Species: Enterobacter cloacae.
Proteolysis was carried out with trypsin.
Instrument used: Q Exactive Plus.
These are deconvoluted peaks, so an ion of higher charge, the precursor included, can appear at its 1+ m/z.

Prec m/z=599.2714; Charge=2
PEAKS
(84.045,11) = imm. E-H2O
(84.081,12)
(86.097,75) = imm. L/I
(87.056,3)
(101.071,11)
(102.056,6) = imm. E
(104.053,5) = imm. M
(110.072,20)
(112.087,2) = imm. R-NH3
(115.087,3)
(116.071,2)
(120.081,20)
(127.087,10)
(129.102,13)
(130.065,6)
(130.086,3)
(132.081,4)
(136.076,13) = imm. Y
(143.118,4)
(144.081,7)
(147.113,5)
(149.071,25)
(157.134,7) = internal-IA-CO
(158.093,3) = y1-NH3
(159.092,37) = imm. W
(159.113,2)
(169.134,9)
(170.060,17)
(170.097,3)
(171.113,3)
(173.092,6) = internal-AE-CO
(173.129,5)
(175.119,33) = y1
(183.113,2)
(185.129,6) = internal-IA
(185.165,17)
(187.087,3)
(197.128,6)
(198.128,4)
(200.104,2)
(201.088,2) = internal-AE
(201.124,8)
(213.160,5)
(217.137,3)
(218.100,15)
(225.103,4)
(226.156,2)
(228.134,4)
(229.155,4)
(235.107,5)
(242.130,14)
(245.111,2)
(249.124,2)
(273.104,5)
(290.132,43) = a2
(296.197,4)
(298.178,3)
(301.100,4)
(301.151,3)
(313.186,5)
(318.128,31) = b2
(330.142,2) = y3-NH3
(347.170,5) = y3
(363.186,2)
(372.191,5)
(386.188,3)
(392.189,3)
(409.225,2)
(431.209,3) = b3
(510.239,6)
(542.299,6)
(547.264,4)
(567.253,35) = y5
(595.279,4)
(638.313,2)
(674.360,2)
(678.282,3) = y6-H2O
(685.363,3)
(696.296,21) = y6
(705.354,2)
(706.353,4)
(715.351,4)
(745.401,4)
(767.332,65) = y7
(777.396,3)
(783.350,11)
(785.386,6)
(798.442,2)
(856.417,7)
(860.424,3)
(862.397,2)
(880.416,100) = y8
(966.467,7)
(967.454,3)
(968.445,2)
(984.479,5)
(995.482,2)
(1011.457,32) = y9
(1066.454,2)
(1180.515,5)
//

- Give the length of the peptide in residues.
  It contains 10 residues.

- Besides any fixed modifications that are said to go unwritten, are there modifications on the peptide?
  No modifications to list.

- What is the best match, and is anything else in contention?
  WMIAEGYGDR
Estimated confidence: 0.99
Lower-ranked matches: -

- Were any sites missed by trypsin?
  No, none.

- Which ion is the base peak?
  Identity of m/z 880.416: y8 - the last 8 residues (IAEGYGDR), charge 1+.

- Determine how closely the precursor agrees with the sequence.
  Taking 599.2715 as the calculated m/z, the error equals -0.2 ppm.